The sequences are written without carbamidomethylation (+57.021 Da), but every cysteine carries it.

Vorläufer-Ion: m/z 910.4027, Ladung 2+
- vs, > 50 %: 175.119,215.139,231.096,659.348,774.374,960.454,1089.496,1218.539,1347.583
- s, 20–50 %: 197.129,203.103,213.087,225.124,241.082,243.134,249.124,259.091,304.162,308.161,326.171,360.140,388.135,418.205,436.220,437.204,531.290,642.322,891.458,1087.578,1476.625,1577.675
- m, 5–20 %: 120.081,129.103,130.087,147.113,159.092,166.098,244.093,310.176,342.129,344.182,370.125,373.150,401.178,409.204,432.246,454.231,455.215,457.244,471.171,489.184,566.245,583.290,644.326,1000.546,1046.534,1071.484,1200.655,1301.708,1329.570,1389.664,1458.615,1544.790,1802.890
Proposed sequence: ELTEEEEWDQLNER
Probability: 99%
Next best: none
PTMs: none
Chemical formula: C76H114N20O32
Monoisotopic mass: 1818.7908 Da
Precursor error: +0.0 ppm
Bonds covered: 12 of 13
Order not fixed by the main ion series: E1-L2
Assigned peaks: y1 at 175.119; y2 at 304.162; y3 at 418.205; y4 at 531.290; y5 at 659.348; y6 at 774.374; y7 at 960.454; y8 at 1089.496; y9 at 1218.539; y10 at 1347.583; y11 at 1476.625; y12 at 1577.675; b2 at 243.134; b3 at 344.182; y3-NH3 at 401.178; y5-NH3 at 642.322; y8-H2O at 1071.484; y10-H2O at 1329.570; y11-H2O at 1458.615; b2-H2O at 225.124; b3-H2O at 326.171; b4-H2O at 455.215; a2 at 215.139; int TE-CO at 203.103; int TE-H2O at 213.087; int TE at 231.096; int EE-H2O at 241.082; int DQ at 244.093; int EE at 259.091; int TEE-H2O at 342.129; int TEE at 360.140; int EEE-H2O at 370.125; int EEE at 388.135; int TEEE at 489.184; imm W at 159.092

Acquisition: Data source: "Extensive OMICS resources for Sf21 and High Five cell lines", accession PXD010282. The study's record names Spodoptera frugiperda and Trichoplusia ni. Conditions of this sample: strain: Sf21; material: cells; extract: tryptic peptides, high pH reversed-phase prefractionated; method: MaxQuant Andromeda peak list, HCD FTMS. The peptides come from proteins digested with trypsin. Fragment m/z values are singly charged equivalents where a charge could be assigned, and as recorded otherwise.